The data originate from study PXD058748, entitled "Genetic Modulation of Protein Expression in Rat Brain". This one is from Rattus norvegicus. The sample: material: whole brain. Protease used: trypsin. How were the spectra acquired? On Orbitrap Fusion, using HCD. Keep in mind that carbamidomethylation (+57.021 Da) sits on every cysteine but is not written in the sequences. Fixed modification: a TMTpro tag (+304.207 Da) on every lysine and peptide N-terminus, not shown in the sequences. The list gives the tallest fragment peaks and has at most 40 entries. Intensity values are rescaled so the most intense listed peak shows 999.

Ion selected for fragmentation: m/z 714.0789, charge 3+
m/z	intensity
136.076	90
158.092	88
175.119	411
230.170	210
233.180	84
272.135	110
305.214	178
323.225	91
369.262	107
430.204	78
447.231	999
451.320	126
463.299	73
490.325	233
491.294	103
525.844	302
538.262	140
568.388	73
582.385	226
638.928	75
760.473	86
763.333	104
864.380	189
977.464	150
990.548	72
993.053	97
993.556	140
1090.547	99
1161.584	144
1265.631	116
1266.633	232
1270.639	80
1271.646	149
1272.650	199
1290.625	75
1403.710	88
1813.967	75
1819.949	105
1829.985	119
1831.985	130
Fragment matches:
y4	447.231
y1	175.119
b4 2+	525.844
b3 2+	490.325
b5 2+	582.385
y8	864.380
intact tag	305.214
y9	977.464
y11	1161.584
y2-NH3	272.135
b1 2+	369.262
y7	763.333
y10	1090.547
y1-NH3	158.092
y13	1403.710
y4-NH3	430.204
y12	1290.625
b6 2+	638.928
Top candidate: KLEALITSNDSANR (firm, 99%)
PTMs: only the fixed ones
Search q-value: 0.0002
Neutral mass: 2139.215 Da
Order not fixed by the main ion series: S8-D10, S11-N13